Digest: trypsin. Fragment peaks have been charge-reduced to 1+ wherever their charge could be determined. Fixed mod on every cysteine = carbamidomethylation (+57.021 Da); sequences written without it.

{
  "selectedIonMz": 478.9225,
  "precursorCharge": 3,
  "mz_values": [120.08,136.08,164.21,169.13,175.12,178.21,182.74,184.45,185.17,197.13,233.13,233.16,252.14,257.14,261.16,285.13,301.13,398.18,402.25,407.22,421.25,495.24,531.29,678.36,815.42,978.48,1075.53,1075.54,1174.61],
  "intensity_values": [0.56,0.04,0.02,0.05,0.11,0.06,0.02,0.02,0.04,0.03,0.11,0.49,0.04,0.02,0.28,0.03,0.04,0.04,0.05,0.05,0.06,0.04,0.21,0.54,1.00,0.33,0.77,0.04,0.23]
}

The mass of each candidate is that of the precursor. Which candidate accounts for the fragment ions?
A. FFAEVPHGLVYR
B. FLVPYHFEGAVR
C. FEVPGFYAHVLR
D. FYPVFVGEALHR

Option B: FLVPYHFEGAVR. Matched fragment ions of the b and y series: 1 for A, 9 for B, 1 for C and 1 for D.

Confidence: high, 99%
Fragment matches: 175.12 is y1 +R, 402.25 is y4 +GAV, 531.29 is y5 +E, 678.36 is y6 +F, 815.42 is y7 +H, 978.48 is y8 +Y, 1075.53 is y9 +P, 1174.61 is y10 +V, 261.16 is b2 +FL, 257.14 is y5-H2O++, 233.16 is a2, 169.13 is internal-VP-CO, 197.13 is internal-VP, 285.13 is internal-HF, 301.13 is internal-YH, 398.18 is internal-PYH, 120.08 is imm. F, 136.08 is imm. Y